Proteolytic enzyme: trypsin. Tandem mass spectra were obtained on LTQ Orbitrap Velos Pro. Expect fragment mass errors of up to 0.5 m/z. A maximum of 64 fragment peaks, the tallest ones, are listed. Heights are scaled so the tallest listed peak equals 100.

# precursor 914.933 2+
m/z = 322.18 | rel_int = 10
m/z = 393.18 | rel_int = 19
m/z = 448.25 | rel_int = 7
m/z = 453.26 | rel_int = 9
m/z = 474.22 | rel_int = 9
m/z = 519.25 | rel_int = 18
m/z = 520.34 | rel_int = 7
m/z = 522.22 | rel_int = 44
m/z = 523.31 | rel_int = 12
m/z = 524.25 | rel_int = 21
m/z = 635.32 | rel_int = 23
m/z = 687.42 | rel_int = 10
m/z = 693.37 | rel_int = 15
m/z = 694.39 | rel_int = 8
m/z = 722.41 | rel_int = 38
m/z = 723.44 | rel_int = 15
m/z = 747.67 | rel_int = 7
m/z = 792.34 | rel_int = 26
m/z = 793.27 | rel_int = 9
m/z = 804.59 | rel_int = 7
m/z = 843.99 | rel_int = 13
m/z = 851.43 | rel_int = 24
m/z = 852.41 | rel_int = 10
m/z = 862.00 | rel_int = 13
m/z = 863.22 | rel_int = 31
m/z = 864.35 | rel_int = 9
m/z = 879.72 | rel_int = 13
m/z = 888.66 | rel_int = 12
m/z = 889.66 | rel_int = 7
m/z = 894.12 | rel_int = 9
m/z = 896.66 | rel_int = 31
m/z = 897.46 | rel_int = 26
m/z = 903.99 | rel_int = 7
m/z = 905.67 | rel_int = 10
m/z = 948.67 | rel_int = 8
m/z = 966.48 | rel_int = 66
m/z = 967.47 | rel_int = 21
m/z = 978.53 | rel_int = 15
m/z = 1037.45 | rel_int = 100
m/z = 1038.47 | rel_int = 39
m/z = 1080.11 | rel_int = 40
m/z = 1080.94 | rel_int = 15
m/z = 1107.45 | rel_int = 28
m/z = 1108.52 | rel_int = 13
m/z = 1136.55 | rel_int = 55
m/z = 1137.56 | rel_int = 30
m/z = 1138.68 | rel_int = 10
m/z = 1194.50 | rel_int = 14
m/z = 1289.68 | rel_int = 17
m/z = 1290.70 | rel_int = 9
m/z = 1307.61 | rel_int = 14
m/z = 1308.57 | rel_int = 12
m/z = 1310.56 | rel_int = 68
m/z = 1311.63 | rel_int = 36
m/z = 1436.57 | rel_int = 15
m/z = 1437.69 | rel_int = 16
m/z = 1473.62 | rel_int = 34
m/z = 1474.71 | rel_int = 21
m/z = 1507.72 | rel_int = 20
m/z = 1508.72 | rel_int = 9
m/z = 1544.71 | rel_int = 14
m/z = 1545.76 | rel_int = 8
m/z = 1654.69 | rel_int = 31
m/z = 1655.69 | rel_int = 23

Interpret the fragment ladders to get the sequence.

Precursor record: m/z 914.933 | charge 2+ | neutral mass 1827.851 Da.

The y-ion series, read from the C-terminus, with a start of 19.018 (water plus a proton):
y2 322.18: +303.16 = a gap (could be F + R, or M(+15.99) + R, in either order)
y3 393.18: +71.00 = A
y4 522.22: +129.04 = E
y5 635.32: +113.10 = L/I
y6 722.41: +87.09 = S
y7 851.43: +129.02 = E
y8 966.48: +115.05 = D
y9 1037.45: +70.97 = A
y10 1136.55: +99.10 = V
y(n) 1310.56: +174.01 = possibly S + S
y(n) 1473.62: +163.06 = Y
y(n) 1544.71: +71.09 = A
From the final y ion to the full peptide (MH+): 284.15 = a gap (could be F + H, or H + M(+15.99), or K/Q + R, in either order)

With a proton (1.007) as the starting point, the b ladder from the N-terminus reads:
b(n) 519.25: +518.24 = residues left unassigned
b(n) 693.37: +174.12 = possibly S + S
b(n) 792.34: +98.97 = V
b(n) 978.53: +186.19 = a gap (could be W, or A + D, or E + G, or S + V, in either order)
b(n) 1107.45: +128.92 = E
b(n) 1194.50: +87.05 = S
b(n) 1307.61: +113.11 = L/I
b(n) 1436.57: +128.96 = E
b(n) 1507.72: +71.15 = A
b(n) 1654.69: +146.97 = F
From the final b ion to the full peptide (MH+, water subtracted): 156.16 = R

The steps fix (284.15 Da)AY(174.12 Da)VADESLEAFR, where a mass stands for residues that they leave open. L stands for leucine or isoleucine, which have the same mass.

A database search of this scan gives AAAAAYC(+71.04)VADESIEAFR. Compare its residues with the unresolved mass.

284.15: AAAA, 284.148 by calculation
174.12: C(+71.04), 174.046 by calculation
Calculated mass 1827.846 Da; observed 1827.851 Da.

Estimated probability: 0.90
Annotation:
322.18 y2
393.18 y3
519.25 b6
520.34 b6 13C
522.22 y4
523.31 y4 13C
635.32 y5
693.37 b7
694.39 b7 13C
722.41 y6
723.44 y6 13C
792.34 b8
793.27 b8 13C
843.99 y15++
851.43 y7
852.41 y7 13C
966.48 y8
967.47 y8 13C
978.53 b10
1037.45 y9
1038.47 y9 13C
1107.45 b11
1108.52 b11 13C
1136.55 y10
1137.56 y10 13C
1194.50 b12
1307.61 b13
1308.57 b13 13C
1310.56 y11
1311.63 y11 13C
1436.57 b14
1437.69 b14 13C
1473.62 y12
1474.71 y12 13C
1507.72 b15
1508.72 b15 13C
1544.71 y13
1545.76 y13 13C
1654.69 b16
1655.69 b16 13C